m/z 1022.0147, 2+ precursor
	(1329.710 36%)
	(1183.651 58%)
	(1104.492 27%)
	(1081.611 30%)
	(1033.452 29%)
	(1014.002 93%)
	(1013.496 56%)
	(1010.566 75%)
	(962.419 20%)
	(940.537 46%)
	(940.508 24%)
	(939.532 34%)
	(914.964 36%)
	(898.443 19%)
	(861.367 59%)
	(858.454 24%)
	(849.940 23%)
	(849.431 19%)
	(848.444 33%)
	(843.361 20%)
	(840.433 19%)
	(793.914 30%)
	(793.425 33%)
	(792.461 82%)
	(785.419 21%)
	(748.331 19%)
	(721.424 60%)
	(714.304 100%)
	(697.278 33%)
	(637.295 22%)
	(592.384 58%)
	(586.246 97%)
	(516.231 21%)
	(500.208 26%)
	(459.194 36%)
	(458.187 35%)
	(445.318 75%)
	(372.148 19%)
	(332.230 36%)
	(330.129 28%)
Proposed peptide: DVDQQQFTAAFAEFLK[Carbamidomethyl]K (prob. 70%); alternatively DVDQQQFTAAFAEFLKK[Carbamidomethyl] (prob. 5%)
Explained peaks (best match): 330.13 b3, 332.23 y2, 372.15 int DQQ, 445.32 y3, 458.19 b4, 500.21 int DQQQ, 586.25 b5, 592.38 y4, 697.28 b6-NH3, 714.30 b6, 721.42 y5, 792.46 y6, 793.43 y13++, 843.36 b7-H2O, 848.44 y14-H2O++, 861.37 b7, 914.96 y15++, 939.53 y7, 962.42 b8, 1010.57 y8, 1013.50 precursor-NH3++, 1014.00 precursor-NH3++ iso1, 1033.45 b9, 1081.61 y9, 1104.49 b10, 1329.71 y11

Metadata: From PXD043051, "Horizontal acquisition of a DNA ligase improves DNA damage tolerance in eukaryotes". Organism(s): Adineta vaga. Soluble protein extraction by Dounce lysis, dialysis, FASP tryptic digestion, nanoUHPLC (C18 25 cm) on timsTOF Pro (Bruker) nanoLC-MS/MS. Sample conditions: material: whole animal soluble protein extract. The digesting enzyme was trypsin. Data acquired on timsTOF Pro.